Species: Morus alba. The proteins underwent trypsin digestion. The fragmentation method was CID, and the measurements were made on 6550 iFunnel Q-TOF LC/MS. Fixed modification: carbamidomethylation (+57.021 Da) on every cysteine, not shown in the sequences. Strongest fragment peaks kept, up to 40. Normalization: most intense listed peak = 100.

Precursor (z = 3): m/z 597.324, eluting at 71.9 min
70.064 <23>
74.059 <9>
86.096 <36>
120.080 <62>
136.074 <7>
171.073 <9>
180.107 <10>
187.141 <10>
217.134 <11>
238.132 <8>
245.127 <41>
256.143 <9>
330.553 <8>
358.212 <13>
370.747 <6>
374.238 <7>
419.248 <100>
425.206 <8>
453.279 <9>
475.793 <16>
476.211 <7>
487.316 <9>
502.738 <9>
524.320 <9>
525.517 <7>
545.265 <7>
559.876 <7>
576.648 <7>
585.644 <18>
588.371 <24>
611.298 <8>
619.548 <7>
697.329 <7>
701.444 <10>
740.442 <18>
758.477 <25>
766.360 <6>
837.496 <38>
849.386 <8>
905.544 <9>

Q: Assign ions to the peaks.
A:
74.059,y1++ +K
374.238,y3 +NL
487.316,y4 +L
588.371,y5 +T
701.444,y6 +L
758.477,y7 +G
905.544,y8 +F
453.279,y8++
697.329,b6
545.265,b10++
766.360,b7-H2O
86.096,imm(L/I)
120.080,imm(F)

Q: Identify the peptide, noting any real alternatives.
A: LVHEMSSTFGLTLNLK 99%

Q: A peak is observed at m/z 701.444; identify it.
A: The m/z 701.444 peak is y6, meaning the last 6 residues (LTLNLK), charge 1+.